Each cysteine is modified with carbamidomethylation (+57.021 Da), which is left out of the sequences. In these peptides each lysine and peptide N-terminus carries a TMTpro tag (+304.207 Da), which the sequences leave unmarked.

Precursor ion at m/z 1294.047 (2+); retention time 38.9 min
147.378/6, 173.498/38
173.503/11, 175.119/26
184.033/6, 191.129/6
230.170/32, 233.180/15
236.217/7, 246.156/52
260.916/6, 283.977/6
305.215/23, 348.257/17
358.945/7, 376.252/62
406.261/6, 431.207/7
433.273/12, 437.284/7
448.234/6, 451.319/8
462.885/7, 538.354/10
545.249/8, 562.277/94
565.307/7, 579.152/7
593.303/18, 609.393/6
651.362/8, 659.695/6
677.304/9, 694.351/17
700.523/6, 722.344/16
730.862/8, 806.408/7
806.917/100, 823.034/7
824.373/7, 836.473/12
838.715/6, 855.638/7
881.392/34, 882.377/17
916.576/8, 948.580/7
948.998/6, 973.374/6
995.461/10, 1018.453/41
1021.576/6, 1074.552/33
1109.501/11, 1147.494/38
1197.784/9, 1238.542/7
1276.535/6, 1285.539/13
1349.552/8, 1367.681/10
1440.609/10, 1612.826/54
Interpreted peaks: y1 +R 175.119 | y3 +CL 448.234 | y4 +N 562.277 | y5 +D 677.304 | y6 +F 824.373 | y7 +G 881.392 | y8 +H 1018.453 | y9 +E 1147.494 | y11 +SD 1349.552 | b1 +A 376.252 | b2 +G 433.273 | b3 +C 593.303 | b4 +E 722.344 | b5 +C 882.377 | b6 +L 995.461 | b7 +N 1109.501 | b8 +E 1238.542 | b10 +SD 1440.609 | y3-17 431.207 | y4-17 545.249 | a1 348.257 | a3 565.307 | a4 694.351 | precursor-17^2+ 1285.539 | tag ion 305.215
Sequences that fit:
1. AGCECLNESDEHGFDNCLR, 0.99
Chemical formula: C97[13C]7H160N30[15N]2O39S3
Calculated monoisotopic mass: 2586.0858 Da
Share of listed intensity explained: 48%
Bond coverage: 16 of 18
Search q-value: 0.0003
From protein: Thioredoxin-like protein 1 (Txnl1, Q920J4)
Residues: 133-151
Protein's organism: Rattus norvegicus
Measured neutral mass: 2586.079 Da
Stretches of unproven order: S9-D10, C17-L18

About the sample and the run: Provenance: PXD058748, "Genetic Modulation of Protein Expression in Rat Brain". The sample derives from Rattus norvegicus. Sample details: material: whole brain. The proteins underwent trypsin digestion. Fragmentation was carried out by HCD, with Orbitrap Fusion as the instrument.